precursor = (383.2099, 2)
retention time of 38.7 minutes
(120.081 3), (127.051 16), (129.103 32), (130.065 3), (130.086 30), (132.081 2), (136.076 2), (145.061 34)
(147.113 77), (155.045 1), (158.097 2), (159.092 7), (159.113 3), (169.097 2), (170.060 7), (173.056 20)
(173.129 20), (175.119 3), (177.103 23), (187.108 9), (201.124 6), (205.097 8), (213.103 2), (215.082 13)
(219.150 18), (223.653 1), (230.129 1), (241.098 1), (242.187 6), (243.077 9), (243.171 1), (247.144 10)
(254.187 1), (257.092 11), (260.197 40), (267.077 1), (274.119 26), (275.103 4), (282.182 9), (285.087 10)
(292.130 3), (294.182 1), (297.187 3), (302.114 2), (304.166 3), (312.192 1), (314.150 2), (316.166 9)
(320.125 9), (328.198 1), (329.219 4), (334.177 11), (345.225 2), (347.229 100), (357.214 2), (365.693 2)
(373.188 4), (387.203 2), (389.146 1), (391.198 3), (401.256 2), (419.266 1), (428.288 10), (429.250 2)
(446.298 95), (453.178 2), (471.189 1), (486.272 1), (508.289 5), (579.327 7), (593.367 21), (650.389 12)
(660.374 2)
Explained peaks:
- 120.081: imm(F)
- 129.103: y1-H2O
- 130.086: y1-NH3
- 145.061: a2
- 147.113: y1
- 155.045: b2-H2O
- 159.113: int(VS-CO)
- 169.097: int(VS-H2O)
- 173.056: b2
- 173.129: int(SL-CO)
- 177.103: int(GF-CO)
- 187.108: int(VS)
- 201.124: int(SL)
- 205.097: int(GF)
- 219.150: int(FV-CO)
- 223.653: y4(2+)
- 242.187: y2-H2O
- 243.171: y2-NH3
- 247.144: int(FV)
- 260.197: y2
- 292.130: a3
- 297.187: y5(2+)
- 302.114: b3-H2O
- 304.166: int(GFV)
- 316.166: int(FVS-H2O)
- 320.125: b3
- 329.219: y3-H2O
- 334.177: int(FVS)
- 347.229: y3
- 391.198: int(GFVS)
- 428.288: y4-H2O
- 446.298: y4
- 593.367: y5
- 650.389: y6
Candidate: DGFVSLK, confident
PTMs: none; Calculated monoisotopic mass: 764.4069 Da; Share of listed intensity explained: 79%; Backbone bonds with an ion: 6 of 6; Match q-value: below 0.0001; Source protein: Chaperone protein HtpG (htpG, A0AA86AMI3); Location: 409-415; Precursor neutral mass: 764.405 Da; Order taken from the database: none

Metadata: The study's record names Sulfurospirillum multivorans and Sulfurospirillum cavolei NBRC 109482. Sample details: material: cells; extract: crude extract, short SDS gel cleanup. The sample was digested using trypsin. Spectra were acquired by HCD fragmentation; the instrument was Orbitrap Fusion.